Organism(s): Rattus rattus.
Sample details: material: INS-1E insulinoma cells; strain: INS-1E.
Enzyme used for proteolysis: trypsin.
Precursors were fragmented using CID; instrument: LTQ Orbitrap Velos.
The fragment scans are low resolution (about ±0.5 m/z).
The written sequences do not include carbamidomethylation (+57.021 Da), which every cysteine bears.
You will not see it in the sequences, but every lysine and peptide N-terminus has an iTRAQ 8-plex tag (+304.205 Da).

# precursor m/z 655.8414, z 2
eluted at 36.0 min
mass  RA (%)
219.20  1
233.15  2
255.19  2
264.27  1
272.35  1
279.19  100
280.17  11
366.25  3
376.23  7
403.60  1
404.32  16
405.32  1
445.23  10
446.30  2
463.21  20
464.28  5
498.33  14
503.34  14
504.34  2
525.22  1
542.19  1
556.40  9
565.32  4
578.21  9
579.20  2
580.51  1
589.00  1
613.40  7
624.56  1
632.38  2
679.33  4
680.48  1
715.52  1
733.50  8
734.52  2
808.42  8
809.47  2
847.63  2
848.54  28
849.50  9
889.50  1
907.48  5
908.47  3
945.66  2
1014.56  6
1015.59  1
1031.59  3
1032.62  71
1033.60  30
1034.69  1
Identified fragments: 279.19 -> y2, 1032.62 -> b7, 1033.60 -> b7 isotope, 848.54 -> b5, 463.21 -> y4, 404.32 -> b1, 503.34 -> b2, 445.23 -> y4-H2O, 578.21 -> y5, 849.50 -> b5 isotope, 733.50 -> b4, 808.42 -> y7, 376.23 -> a1, 1014.56 -> b7-H2O, 907.48 -> y8, 464.28 -> y4 isotope, 679.33 -> y6, 908.47 -> y8 isotope, 366.25 -> y3, 809.47 -> y7 isotope, 579.20 -> y5 isotope, 734.52 -> b4 isotope, 632.38 -> b3, 504.34 -> b2 isotope, 446.30 -> y4-H2O isotope, 680.48 -> y6 isotope, 405.32 -> b1 isotope, 1015.59 -> b7-H2O isotope
Likeliest peptide: VVETDPSPY - almost certain
Elemental formula: C52[13C]7H91N12[15N]O20; Calculated monoisotopic mass: 1309.6709 Da; Bonds covered: 7 of 8; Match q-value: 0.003